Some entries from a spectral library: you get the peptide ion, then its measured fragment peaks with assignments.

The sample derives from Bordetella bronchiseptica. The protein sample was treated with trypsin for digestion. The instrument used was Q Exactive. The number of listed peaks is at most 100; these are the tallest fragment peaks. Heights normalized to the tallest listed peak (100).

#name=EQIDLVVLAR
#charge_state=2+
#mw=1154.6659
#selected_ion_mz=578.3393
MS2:
101.071; 7 [imm(Q)]
102.055; 37 [a1]
104.359; 16
104.366; 11
112.087; 6 [imm(R-NH3)]
118.867; 5
120.081; 13
129.066; 94
129.103; 6
134.506; 5
135.501; 5
136.075; 9
147.076; 34
157.428; 5
158.092; 8 [y1-NH3]
175.118; 45 [y1]
185.128; 8 [internal LA]
185.164; 5 [internal LV-CO]
195.075; 11
197.128; 6
201.086; 5
201.123; 16
204.519; 6
212.102; 23
213.159; 8 [internal LV]
214.157; 5
223.071; 8
223.109; 4
229.115; 30
240.098; 98 [b2-H2O]
241.081; 14 [b2-NH3]
246.155; 17 [y2]
258.108; 47 [b2]
270.144; 7
308.161; 10
312.225; 7 [internal LVV]
325.186; 10
328.185; 12 [internal DLV]
339.058; 5
342.209; 11 [y3-NH3]
353.181; 18 [b3-H2O]
359.239; 25 [y3]
417.446; 7
422.200; 5
427.259; 6
441.273; 11 [y8-NH3 2+]
458.308; 58 [y4]
468.208; 22 [b4-H2O]
469.204; 7
498.128; 5
557.377; 57 [y5]
670.463; 50 [y6]
710.405; 5
785.487; 100 [y7]
898.568; 57 [y8]
1105.823; 5
Posterior probability: 0.99

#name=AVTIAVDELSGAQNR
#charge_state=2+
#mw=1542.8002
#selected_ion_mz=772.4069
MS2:
101.071; 19 [imm(Q)]
102.055; 7 [imm(E)]
105.659; 6
110.072; 100
112.087; 10 [imm(R-NH3)]
115.087; 11
115.289; 8
120.081; 41
124.040; 13
128.107; 9
129.102; 50
129.905; 7
130.032; 7
130.086; 29
130.795; 7
136.076; 69
143.118; 35 [a2]
147.058; 8
147.113; 38
157.134; 13
158.092; 15 [y1-NH3]
159.092; 13
162.878; 7
167.081; 8
169.097; 13
171.112; 35 [b2]
173.093; 8
173.129; 17
175.119; 55 [y1]
181.097; 10
183.149; 13
185.091; 9
185.165; 14
187.071; 9
187.144; 25
193.098; 8
197.128; 8
199.108; 8
201.124; 18
207.114; 8
211.109; 10
215.139; 17
216.099; 12 [internal SGA]
225.329; 8
226.118; 14
228.134; 28
240.135; 11
254.149; 33 [b3-H2O]
256.168; 8
262.139; 8
263.104; 8
270.106; 11
272.160; 29 [b3]
286.173; 12 [internal TIA]
288.203; 31
325.189; 11
340.161; 13
341.183; 8
367.234; 22 [b4-H2O]
408.437; 8
456.319; 12
510.256; 9
545.285; 21 [y5]
615.377; 12
632.308; 29 [y6]
635.295; 8
672.986; 14
673.290; 19
674.275; 10
745.397; 12 [y7]
874.430; 15 [y8]
884.481; 21
984.419; 11
989.463; 32 [y9]
1088.535; 29 [y10]
1159.561; 33 [y11]
1174.654; 36
1425.845; 10
Posterior probability: 0.99

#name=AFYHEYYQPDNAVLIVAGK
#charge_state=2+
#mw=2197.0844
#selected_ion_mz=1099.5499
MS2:
101.071; 6 [imm(Q)]
104.370; 16
104.377; 9
110.072; 54 [imm(H)]
112.087; 6
115.087; 6
120.081; 16 [imm(F)]
129.103; 31 [y1-H2O]
130.086; 14 [y1-NH3]
136.076; 38 [imm(Y)]
136.086; 8
147.113; 15 [y1]
159.077; 5
169.097; 6
171.112; 6
175.118; 31
184.128; 5
186.123; 8 [y2-H2O]
197.128; 7
199.180; 7
204.134; 38 [y2]
206.094; 5
207.113; 5
213.086; 7
219.113; 7 [b2]
227.176; 7
228.135; 6 [internal VAG]
229.119; 10
242.149; 16
249.097; 6
267.108; 15
273.132; 6
275.172; 38 [y3]
301.128; 8
326.170; 6
327.129; 15 [internal PDN]
341.143; 5
357.179; 6
369.176; 5
371.194; 9
374.241; 28 [y4]
375.196; 7
398.167; 18 [internal PDNA]
415.182; 8
417.486; 8
430.172; 16 [internal YHE]
444.256; 20
480.959; 5
487.326; 11 [y5]
491.238; 13 [a4]
497.235; 12 [internal PDNAV]
519.236; 19 [b4]
557.256; 9
600.405; 12 [y6]
610.317; 16 [internal PDNAVL]
620.280; 9 [a5]
628.331; 8
648.277; 37 [b5]
656.327; 14
671.278; 6
723.400; 8
742.451; 6
750.316; 12 [b12 2+]
783.350; 7 [a6]
811.341; 27 [b6]
817.350; 7
839.510; 100
908.966; 7 [y16 2+]
938.585; 28
939.576; 11
946.397; 6
974.408; 18 [b7]
991.427; 11
1031.520; 16
1094.663; 19
1096.644; 31 [y11]
1097.620; 15
1102.462; 38 [b8]
1223.712; 12
1314.524; 6
1499.631; 9 [b12]
1550.806; 7 [y14]
1593.888; 69
1599.704; 7
1602.038; 7
Posterior probability: 0.99

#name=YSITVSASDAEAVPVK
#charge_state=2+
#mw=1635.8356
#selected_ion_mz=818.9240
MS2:
101.071; 12
102.055; 9 [imm(E)]
104.052; 6
104.390; 9
110.071; 39
112.087; 7
115.087; 10
119.049; 6
120.081; 21
129.066; 5
129.102; 31 [y1-H2O]
130.086; 16 [y1-NH3]
136.076; 65 [imm(Y)]
143.118; 5
147.113; 36 [y1]
155.118; 9
157.134; 8
158.092; 6
159.076; 9
169.096; 6
169.133; 28
171.112; 13
173.128; 29
175.119; 27
183.113; 10
185.129; 11
185.164; 15
187.144; 12
192.102; 5
197.128; 30
201.086; 7
201.123; 23
213.159; 13
215.139; 21
223.108; 19 [a2]
226.118; 12
233.091; 11 [b2-H2O]
240.134; 30
242.150; 8
246.180; 10 [y2]
251.102; 30 [b2]
258.145; 30
270.143; 5
272.125; 7 [internal AEA]
276.167; 5
282.180; 6
284.159; 21 [internal SIT-H2O]
296.199; 5 [internal VPV]
298.211; 7
302.171; 7 [internal SIT]
312.156; 6
323.171; 9
325.223; 17 [y3-H2O]
339.203; 16
343.234; 89 [y3]
346.175; 21 [b3-H2O]
353.216; 19
355.199; 5
357.214; 19
364.186; 6 [b3]
371.228; 11
383.228; 6
394.211; 6
415.196; 7
417.539; 8
417.588; 7
442.301; 23 [y4]
447.221; 22 [b4-H2O]
452.287; 6
465.238; 13 [b4]
535.293; 6
545.218; 5
578.323; 5
583.816; 47
589.304; 10
614.246; 8
632.248; 15
685.114; 5
702.392; 7
731.324; 9
740.202; 5
773.425; 5
814.359; 7
828.443; 5 [y8]
844.455; 15
877.455; 5
915.478; 9 [y9]
972.511; 6
986.518; 10 [y10]
987.508; 6
1069.569; 22
1073.540; 31 [y11]
1111.552; 7
1112.539; 9
1149.610; 8
1166.382; 8
1166.627; 100
1172.620; 7 [y12]
1265.707; 7
1273.659; 13 [y13]
Posterior probability: 0.99

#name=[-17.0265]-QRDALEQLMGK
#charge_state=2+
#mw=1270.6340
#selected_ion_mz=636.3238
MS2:
101.071; 28 [imm(Q)]
102.055; 24 [imm(E)]
104.053; 36 [imm(M)]
104.366; 20
104.373; 12
110.072; 44
115.087; 29
115.094; 6
119.049; 12
120.081; 61
129.066; 10
129.102; 99 [y1-H2O]
130.065; 7
130.086; 42 [y1-NH3]
136.075; 25
141.065; 10
141.102; 12
143.082; 12
147.113; 40 [y1]
147.785; 6
157.133; 9
159.076; 8
159.094; 6
159.113; 10
169.134; 10
173.128; 13
175.119; 25
185.128; 7
186.125; 29 [y2-H2O]
187.071; 14
187.108; 13 [y2-NH3]
187.144; 8
197.128; 10
199.108; 7
199.181; 7
204.134; 100 [y2]
215.139; 15
227.102; 12
233.164; 12
239.113; 7
240.144; 7 [a2]
241.083; 7
243.133; 7
244.163; 9
258.108; 16
268.141; 7 [b2]
272.171; 18
286.150; 7
326.170; 7
327.167; 20
335.175; 45 [y3]
348.666; 10 [b6 2+]
355.161; 11
360.811; 6
363.235; 6
366.139; 15 [b3-NH3]
383.166; 11 [b3]
417.471; 12
437.177; 14 [b4-NH3]
441.731; 7
448.259; 15 [y4]
517.205; 6
526.264; 7
567.288; 19 [b5]
624.413; 6
628.326; 6
647.124; 7
694.675; 8
696.330; 53 [b6]
784.427; 16
785.433; 33
790.587; 7
824.388; 70 [b7]
846.399; 7
898.522; 7
899.527; 9
909.476; 29 [a8]
937.482; 32 [b8]
1040.514; 14 [a9]
1041.519; 16 [a9 M+1]
1068.510; 28 [b9]
1125.511; 10
1126.541; 9
Posterior probability: 0.99

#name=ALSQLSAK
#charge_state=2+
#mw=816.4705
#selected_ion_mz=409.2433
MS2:
101.072; 5 [imm(Q)]
102.056; 5
104.053; 1
104.758; 3
104.764; 1
105.067; 9
110.072; 12
112.088; 3
115.087; 3
116.071; 2
120.081; 7
127.086; 1
129.066; 2
129.103; 24 [y1-H2O]
130.087; 11 [y1-NH3]
131.082; 2 [internal SA-CO]
136.076; 6
141.066; 4 [internal SA-H2O]
141.103; 1
143.119; 2
147.113; 19 [y1]
157.098; 3
157.134; 100 [a2]
158.093; 3
159.077; 2 [internal SA]
169.134; 4
173.093; 3
173.129; 3
175.120; 11
181.061; 6
183.114; 4
185.093; 2
185.129; 21 [b2]
185.165; 1
186.088; 5
187.145; 4
188.104; 2 [internal SQ-CO]
197.129; 5
198.088; 3 [internal SQ-H2O]
199.072; 3
200.140; 3 [y2-H2O]
201.124; 6 [y2-NH3]
204.135; 4
215.139; 2
216.099; 30 [internal SQ]
218.151; 9 [y2]
242.114; 1
242.150; 2 [internal QL]
244.164; 2 [a3]
254.151; 3 [b3-H2O]
271.179; 1
287.173; 2 [y3-H2O]
288.206; 1
294.147; 2
305.183; 25 [y3]
311.172; 4 [internal LSQ-H2O]
312.158; 4
319.162; 6
329.182; 8 [internal LSQ]
356.160; 2
380.832; 1
390.767; 1
398.204; 5
399.191; 1
400.256; 2 [y4-H2O]
416.216; 3 [internal SQLS]
418.218; 2
418.269; 16 [y4]
419.035; 2
448.880; 1
469.242; 2
487.251; 2
515.280; 4
524.334; 2
528.317; 2 [y5-H2O]
529.300; 5 [y5-NH3]
546.328; 5 [y5]
602.316; 3
615.349; 3 [y6-H2O]
633.359; 48 [y6]
643.341; 3
664.389; 4
704.368; 2
728.384; 2
746.443; 3 [y7]
Posterior probability: 0.99